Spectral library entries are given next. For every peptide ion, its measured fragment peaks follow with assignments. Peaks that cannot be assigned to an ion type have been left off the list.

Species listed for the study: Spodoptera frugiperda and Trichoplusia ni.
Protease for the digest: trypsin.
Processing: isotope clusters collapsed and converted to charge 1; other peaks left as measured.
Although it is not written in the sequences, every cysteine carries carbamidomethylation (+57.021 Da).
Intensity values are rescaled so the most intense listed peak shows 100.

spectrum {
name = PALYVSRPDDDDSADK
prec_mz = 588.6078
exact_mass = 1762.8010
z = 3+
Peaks
129.102: 28.2 y1-H2O; 130.086: 4.7 y1-NH3; 136.076: 5.1 immonium Y; 141.102: 28.6 a2; 147.113: 17.4 y1
169.097: 45.9 b2; 262.140: 17.3 y2; 282.182: 11.4 b3; 420.210: 12.4 y4; 610.754: 9.7 y11^2
977.372: 4.5 y9; 1319.574: 26.2 y12; 1482.634: 79.3 y13; 1595.721: 97.6 y14; 1666.756: 100.0 y15
}
How sure: 99%

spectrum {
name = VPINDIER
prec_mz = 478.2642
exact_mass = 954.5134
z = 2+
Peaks
169.134: 7.5 a2; 175.119: 8.2 y1; 183.149: 34.0 int PI-CO; 197.129: 8.1 b2; 211.144: 10.2 int PI
230.078: 1.0 int ND; 287.136: 1.5 y2-NH3; 304.162: 2.2 y2; 325.188: 2.8 int PIN; 343.162: 3.3 int IND
417.246: 15.5 y3; 440.214: 4.1 int PIND; 532.273: 9.9 y4; 629.290: 6.8 y5-NH3; 646.316: 94.4 y5
742.376: 2.7 y6-NH3; 759.400: 69.5 y6; 839.427: 5.5 y7-NH3; 856.453: 100.0 y7; 955.522: 2.9 parent
}
How sure: 99%